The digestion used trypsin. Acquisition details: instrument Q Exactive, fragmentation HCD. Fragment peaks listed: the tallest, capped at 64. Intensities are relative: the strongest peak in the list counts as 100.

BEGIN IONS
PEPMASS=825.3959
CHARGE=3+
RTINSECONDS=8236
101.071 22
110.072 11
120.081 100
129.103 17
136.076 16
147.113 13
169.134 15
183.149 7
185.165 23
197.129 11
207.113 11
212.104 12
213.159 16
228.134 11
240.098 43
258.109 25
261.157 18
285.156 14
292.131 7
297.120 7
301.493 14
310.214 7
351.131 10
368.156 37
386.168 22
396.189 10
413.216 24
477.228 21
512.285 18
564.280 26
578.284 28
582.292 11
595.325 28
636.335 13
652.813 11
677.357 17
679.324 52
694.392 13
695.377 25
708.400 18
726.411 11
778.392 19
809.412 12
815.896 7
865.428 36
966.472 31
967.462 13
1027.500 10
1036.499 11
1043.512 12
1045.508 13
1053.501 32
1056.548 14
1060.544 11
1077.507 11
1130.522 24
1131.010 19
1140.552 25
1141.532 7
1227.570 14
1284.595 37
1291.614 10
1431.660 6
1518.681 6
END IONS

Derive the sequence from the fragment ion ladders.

With m/z 825.3959 and charge 3+, the precursor has a neutral mass of 2473.166 Da.

y ions, from the C-terminus, starting at water plus a proton (19.018):
y1 147.113: +128.095 = K
y2 261.157: +114.044 = N
y4 477.228: +216.071 = a gap, perhaps D + T, or E + S
y5 578.284: +101.056 = T
y6 679.324: +101.040 = T
y7 778.392: +99.068 = V
y8 865.428: +87.036 = S
y9 966.472: +101.044 = T
y10 1053.501: +87.029 = S
y11 1140.552: +87.051 = S
y12 1227.570: +87.018 = S
y13 1284.595: +57.025 = G
y14 1431.660: +147.065 = F
y15 1518.681: +87.021 = S
Going from the last y ion to the whole peptide (MH+): 955.49 = a gap of unknown composition

Starting from a proton (1.007), the b series reads from the N-terminus:
b2 258.109: +257.102 = a gap, perhaps A + W, or C(+57.02) + P, or E + Q
b3 386.168: +128.059 = Q
b5 582.292: +196.124 = a gap, perhaps P + V
b6 695.377: +113.085 = L/I
b(n) 809.412: +114.035 = tentatively N, or G + G
b(n) 1043.512: +234.100 = a gap, perhaps A + Y, or F + S, or H + P

Between the cleavages of b 809.412 and y 1518.681, by the precursor mass: 147.09 = F

These steps get as far as {257.102}Q{196.124}L{114.035}FSFGSSSTSVTT{216.071}NK, leaving the gaps open. Mass does not tell L from I, so L stands for either.

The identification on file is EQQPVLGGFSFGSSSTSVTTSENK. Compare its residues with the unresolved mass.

Gap 257.102 -> EQ (257.101)
Gap 196.124 -> PV (196.121)
Gap 114.035 -> GG (114.043)
Gap 216.071 -> SE (216.075)
Peptide mass: 2473.161 Da (calculated).

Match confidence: 99%
Interpreted peaks: imm. Q (101.071); imm. F (120.081); y1-H2O (129.103); y1 (147.113); internal PV-CO (169.134); internal VL-CO (185.165); internal PV (197.129); internal VL (213.159); internal LGG (228.134); b2-H2O (240.098); b2 (258.109); y2 (261.157); internal GFS (292.131); internal PVL (310.214); b3-H2O (368.156); b3 (386.168); y4 (477.228); b5-H2O (564.280); y5 (578.284); b5 (582.292); b6-H2O (677.357); y6 (679.324); b6 (695.377); y7 (778.392); b8 (809.412); y8 (865.428); y9 (966.472); y10-NH3 (1036.499); b10 (1043.512); y10 (1053.501); y11 (1140.552); y12 (1227.570); y13 (1284.595); y14 (1431.660); y15 (1518.681)